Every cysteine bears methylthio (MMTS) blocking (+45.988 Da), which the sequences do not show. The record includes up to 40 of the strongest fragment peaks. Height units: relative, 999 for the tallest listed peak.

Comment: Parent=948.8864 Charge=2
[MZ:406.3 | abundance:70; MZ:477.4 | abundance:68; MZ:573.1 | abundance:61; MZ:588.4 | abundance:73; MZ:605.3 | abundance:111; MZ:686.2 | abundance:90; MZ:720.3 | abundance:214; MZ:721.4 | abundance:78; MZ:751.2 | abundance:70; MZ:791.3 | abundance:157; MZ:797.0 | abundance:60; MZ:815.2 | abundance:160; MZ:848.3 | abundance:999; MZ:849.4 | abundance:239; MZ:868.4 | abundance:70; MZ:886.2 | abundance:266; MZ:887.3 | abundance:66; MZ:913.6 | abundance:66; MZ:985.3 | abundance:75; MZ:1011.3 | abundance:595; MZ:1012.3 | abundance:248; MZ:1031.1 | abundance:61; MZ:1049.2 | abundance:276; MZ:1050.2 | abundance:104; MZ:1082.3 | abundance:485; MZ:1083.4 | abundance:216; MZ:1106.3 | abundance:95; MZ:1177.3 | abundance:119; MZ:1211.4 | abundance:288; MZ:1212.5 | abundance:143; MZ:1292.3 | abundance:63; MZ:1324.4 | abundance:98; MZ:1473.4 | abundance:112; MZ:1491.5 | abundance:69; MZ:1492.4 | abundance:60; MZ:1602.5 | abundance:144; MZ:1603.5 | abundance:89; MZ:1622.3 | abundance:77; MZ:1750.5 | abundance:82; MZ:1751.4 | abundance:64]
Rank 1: FM(+15.99)ECLEAYGADQAMQK (secure, 99%)
Mods: oxidation on M2
Chemical formula: C79H121N19O27S4
Calculated monoisotopic mass: 1895.7562 Da
Explained intensity: 93%
Cleavages seen: 13 of 15
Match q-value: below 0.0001
Ions assigned: y5 605.3 | y6 720.3 | y7 791.3 | y8 848.3 | y9 1011.3 | y10 1082.3 | y11 1211.4 | y12 1324.4 | y13 1473.4 | y14 1602.5 | b4 573.1 | b5 686.2 | b6 815.2 | b7 886.2 | b8 1049.2 | b9 1106.3 | b10 1177.3 | b11 1292.3 | b13 1491.5 | b14 1622.3 | b15 1750.5 | b6-H2O 797.0 | b7-H2O 868.4 | b8-H2O 1031.1 | y6 isotope 721.4 | y8 isotope 849.4 | b7 isotope 887.3 | y9 isotope 1012.3 | b8 isotope 1050.2 | y10 isotope 1083.4 | y11 isotope 1212.5 | b13 isotope 1492.4 | y14 isotope 1603.5 | b15 isotope 1751.4

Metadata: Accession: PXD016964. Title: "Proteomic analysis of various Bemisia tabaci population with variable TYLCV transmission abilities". Derived from Bemisia tabaci. Sample conditions: material: whole adult insects; medium: cotton seedlings. Cleaved with trypsin. Data acquired on LTQ Orbitrap Velos. The fragment scans are low resolution (about ±0.5 m/z).